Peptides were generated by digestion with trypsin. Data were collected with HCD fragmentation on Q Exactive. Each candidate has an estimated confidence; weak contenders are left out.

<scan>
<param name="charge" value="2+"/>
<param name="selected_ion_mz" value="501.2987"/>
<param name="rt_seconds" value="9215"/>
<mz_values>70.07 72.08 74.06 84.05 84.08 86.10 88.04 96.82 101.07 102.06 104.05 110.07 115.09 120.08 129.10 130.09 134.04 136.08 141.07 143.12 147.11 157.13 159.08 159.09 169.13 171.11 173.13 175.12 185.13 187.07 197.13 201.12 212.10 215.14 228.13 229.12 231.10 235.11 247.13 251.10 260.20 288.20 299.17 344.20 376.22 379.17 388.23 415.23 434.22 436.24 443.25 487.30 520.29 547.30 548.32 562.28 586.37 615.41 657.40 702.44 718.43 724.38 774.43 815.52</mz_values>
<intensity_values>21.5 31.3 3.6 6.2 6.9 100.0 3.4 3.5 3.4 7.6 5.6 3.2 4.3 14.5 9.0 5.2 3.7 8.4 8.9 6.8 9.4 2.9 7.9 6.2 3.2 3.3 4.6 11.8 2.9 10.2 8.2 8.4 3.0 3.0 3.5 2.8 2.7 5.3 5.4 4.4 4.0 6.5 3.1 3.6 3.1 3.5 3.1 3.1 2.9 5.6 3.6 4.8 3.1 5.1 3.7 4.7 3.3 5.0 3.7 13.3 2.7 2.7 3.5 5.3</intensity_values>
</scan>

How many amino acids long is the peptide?
Residues: 9.

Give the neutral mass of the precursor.
1000.583 Da = 2 × (m/z − 1.00728).

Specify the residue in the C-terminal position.
K = lysine.

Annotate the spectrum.
y1 = 147.11, y2 = 260.20, y5 = 615.41, y6 = 702.44, y7 = 815.52, b2 = 187.07, y1-H2O = 129.10, y1-NH3 = 130.09, b7-H2O = 724.38, a2 = 159.08, internal LSLE = 443.25, imm(E-H2O) = 84.05, imm(K-NH3) = 84.08, imm(L/I) = 86.10, imm(D) = 88.04, imm(E) = 102.06

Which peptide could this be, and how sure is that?
ADLSLELIK (99%)

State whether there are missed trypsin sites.
No missed sites.

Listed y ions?
y1, y2, y5, y6 and y7.

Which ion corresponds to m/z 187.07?
Ion: b2. m/z: 187.07. Corresponds to the first 2 residues (AD), charge 1+.

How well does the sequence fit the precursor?
Theoretical m/z = 501.2975, thus error = +2.4 ppm.